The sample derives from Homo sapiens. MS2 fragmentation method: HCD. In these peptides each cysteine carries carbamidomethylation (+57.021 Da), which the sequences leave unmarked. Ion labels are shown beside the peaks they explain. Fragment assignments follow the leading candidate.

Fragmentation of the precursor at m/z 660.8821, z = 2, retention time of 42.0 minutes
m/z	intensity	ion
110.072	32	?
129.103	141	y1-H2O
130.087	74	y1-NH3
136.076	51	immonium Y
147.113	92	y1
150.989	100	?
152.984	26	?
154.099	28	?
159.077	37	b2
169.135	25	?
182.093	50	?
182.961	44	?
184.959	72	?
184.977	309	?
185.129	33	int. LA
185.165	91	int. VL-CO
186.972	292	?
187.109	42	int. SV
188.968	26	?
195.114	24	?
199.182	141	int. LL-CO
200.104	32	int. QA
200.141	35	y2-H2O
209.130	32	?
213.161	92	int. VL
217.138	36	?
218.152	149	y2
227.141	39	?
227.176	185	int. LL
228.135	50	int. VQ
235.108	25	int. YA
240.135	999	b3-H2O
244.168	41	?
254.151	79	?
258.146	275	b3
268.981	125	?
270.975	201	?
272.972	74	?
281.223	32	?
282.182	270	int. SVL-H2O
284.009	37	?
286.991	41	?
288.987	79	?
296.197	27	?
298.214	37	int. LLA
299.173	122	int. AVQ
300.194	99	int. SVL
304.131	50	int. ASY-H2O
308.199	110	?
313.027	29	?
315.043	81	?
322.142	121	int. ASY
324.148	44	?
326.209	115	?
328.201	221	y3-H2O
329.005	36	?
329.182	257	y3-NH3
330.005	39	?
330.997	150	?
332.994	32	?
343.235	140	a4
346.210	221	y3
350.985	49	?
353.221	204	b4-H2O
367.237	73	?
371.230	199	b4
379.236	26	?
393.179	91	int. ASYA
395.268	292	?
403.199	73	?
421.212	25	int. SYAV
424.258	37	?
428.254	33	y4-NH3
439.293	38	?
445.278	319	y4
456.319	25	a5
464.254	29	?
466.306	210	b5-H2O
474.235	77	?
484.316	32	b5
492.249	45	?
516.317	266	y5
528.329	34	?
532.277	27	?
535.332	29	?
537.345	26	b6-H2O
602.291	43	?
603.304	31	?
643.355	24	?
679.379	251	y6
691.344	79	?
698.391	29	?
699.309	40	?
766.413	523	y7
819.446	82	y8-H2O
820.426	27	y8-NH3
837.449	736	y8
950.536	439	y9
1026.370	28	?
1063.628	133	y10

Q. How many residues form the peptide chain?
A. Length: 13 residues.

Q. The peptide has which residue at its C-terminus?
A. Residue: lysine (K).

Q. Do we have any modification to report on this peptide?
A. No.

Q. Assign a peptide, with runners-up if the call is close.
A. ASVLLASYAVQAK (confidence 99%)

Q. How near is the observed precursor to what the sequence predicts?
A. The calculated value is m/z 660.8797, and the resulting error is +3.6 ppm.

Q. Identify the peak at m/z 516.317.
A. The peak at m/z 516.317 is y5: the last 5 residues (AVQAK), charge 1+.

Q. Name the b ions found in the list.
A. b2, b3, b4 and b5.

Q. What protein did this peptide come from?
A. Merlin (NF2, P35240), residues 137 to 149.